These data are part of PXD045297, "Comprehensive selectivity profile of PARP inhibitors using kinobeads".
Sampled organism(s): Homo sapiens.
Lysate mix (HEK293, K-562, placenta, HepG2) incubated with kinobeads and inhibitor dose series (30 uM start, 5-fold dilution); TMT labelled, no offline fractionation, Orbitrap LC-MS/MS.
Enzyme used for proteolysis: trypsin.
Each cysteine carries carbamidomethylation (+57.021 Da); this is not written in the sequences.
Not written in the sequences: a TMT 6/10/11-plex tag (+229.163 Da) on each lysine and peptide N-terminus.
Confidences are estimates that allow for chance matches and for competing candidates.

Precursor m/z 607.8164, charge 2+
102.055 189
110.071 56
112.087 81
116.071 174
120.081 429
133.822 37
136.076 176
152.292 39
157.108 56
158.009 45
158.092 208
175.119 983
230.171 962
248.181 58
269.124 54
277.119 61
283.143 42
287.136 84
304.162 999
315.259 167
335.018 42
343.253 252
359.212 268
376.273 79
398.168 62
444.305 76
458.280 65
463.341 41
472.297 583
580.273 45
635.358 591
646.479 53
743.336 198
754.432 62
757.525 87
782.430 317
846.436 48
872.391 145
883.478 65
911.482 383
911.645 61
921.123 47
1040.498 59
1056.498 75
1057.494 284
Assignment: LEYFEER - very high, 99%
Modifications: only the fixed ones
Monoisotopic mass: 1213.6182 Da
Mass error: +0.0 ppm
Matched intensity: 73%
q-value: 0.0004
From protein: Atypical kinase COQ8A, mitochondrial (COQ8A, Q8NI60)
Protein positions: 328-334
Species: Homo sapiens
Fragment matches: 175.12 (y1), 304.16 (y2), 580.27 (y4), 743.34 (y5), 343.25 (b1), 472.30 (b2), 635.36 (b3), 782.43 (b4), 157.11 (y1-H2O), 158.09 (y1-NH3), 287.14 (y2-NH3), 315.26 (a1), 444.31 (a2), 754.43 (a4), 277.12 (internal FE), 102.06 (imm. E), 112.09 (imm. R-NH3), 120.08 (imm. F), 136.08 (imm. Y), 230.17 (cleaved tag)